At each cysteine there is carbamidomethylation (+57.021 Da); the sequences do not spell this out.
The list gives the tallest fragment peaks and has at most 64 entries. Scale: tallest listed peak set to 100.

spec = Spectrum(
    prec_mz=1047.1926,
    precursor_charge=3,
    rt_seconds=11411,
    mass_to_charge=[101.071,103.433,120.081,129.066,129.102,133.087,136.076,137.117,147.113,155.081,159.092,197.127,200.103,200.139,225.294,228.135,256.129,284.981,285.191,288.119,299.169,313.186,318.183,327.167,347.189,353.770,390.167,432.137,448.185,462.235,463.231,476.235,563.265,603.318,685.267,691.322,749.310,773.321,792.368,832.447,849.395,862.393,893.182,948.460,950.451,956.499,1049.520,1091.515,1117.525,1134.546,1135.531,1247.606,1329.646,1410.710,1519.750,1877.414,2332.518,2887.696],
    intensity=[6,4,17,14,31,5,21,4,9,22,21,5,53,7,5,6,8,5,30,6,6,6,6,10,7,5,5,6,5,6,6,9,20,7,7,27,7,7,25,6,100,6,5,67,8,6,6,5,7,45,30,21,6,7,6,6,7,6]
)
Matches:
  AGALNSN[Deamidated]DAFVLKTPSAAYLWVGTGASEAEK - uncertain, 40%
  AGALN[Deamidated]SNDAFVLKTPSAAYLWVGTGASEAEK - uncertain, 40%
  AGALNSNDAFVLKTPSAAYLWVGTGASEAEK with an M+1 precursor - outside chance, 5%
Protein match: Gelsolin (GSN, P06396) | Position in protein: 585-615
Fragment assignments (best match):
849.40  y9
948.46  y10
200.10  b3
1134.55  y11
129.10  y1-H2O
285.19  a4
691.32  y7
792.37  y8
159.09  imm. W
136.08  imm. Y
563.27  y5
120.08  imm. F
129.07  b2
327.17  int. PSAA
476.24  y4
147.11  y1
256.13  int. PSA
1117.53  y11-NH3
200.14  int. LN-CO
347.19  y3
288.12  int. ASE
318.18  int. AFV
228.14  int. LN
101.07  a2
432.14  int. NSN[Deamidated]D
313.19  b4
299.17  int. ALN
463.23  int. YLW

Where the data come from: Organism(s): Homo sapiens. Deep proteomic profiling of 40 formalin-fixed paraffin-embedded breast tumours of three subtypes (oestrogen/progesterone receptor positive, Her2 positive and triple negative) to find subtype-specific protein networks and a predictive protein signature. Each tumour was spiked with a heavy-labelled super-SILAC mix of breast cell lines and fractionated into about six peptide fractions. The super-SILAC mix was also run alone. Conditions of this sample: material: breast tumour tissue (FFPE) spiked with super-SILAC mix. Enzyme used for proteolysis: trypsin. Dissociation method: HCD.